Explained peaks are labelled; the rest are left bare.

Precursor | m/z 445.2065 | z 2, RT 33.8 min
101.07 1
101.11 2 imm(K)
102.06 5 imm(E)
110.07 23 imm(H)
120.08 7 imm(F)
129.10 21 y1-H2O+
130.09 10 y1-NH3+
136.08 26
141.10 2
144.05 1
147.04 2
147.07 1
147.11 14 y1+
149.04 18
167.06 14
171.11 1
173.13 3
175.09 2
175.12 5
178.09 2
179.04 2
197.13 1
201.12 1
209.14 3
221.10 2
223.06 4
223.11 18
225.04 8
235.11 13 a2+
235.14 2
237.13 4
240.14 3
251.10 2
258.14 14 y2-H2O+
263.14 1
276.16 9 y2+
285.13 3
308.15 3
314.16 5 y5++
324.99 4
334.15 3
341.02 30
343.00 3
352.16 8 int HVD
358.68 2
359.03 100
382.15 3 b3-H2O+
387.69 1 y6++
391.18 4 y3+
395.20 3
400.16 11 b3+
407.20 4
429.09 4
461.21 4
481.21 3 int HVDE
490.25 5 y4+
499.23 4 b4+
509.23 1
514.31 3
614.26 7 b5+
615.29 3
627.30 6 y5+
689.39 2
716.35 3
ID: DFHVDEK
Reliability: 99%
Theoretical neutral mass: 888.3977 Da
Explained intensity: 37%
Bonds covered: 6 of 6
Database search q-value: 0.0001
Observed mass: 888.398 Da

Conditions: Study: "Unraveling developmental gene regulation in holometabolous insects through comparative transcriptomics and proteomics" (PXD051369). The origin of the sample is Bombyx mori. Experimental condition: material: whole animal; time: egg, freshly laid (white); stage: egg. The peptides result from digestion with trypsin. Instrument: Orbitrap Exploris 480 (fragmentation by HCD).